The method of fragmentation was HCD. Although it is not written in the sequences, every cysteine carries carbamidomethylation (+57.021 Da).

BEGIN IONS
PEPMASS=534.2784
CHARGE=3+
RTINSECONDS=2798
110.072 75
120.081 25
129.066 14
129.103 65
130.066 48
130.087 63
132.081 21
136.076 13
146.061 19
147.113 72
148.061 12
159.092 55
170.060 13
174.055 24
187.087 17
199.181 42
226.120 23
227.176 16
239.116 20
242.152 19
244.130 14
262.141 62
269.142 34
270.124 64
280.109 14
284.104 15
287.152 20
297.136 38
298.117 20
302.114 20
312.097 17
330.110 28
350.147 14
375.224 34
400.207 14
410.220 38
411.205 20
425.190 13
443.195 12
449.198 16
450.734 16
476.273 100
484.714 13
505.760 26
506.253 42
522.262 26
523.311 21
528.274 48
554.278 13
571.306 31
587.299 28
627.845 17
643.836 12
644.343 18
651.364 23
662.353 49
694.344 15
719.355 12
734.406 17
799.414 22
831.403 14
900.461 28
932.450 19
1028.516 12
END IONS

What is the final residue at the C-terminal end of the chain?
That is lysine (K).

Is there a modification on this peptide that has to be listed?
Negative.

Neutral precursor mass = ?
Applying (m/z − 1.00728) × 3 yields 1599.813 Da.

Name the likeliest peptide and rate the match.
CWLLKTHWTLDK (prob. 90%)

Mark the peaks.
| m/z | ion |
|---|---|
| 476.27 | y4 |
| 110.07 | immonium H |
| 147.11 | y1 |
| 129.10 | y1-H2O |
| 130.09 | y1-NH3 |
| 262.14 | y2 |
| 159.09 | immonium W |
| 662.35 | y5 |
| 375.22 | y3 |
| 900.46 | y7 |
| 799.41 | y6 |
| 644.34 | y5-H2O |
| 450.73 | y7++ |
| 400.21 | y6++ |
| 244.13 | y2-H2O |
| 554.28 | b8-H2O++ |
| 719.36 | b11-NH3++ |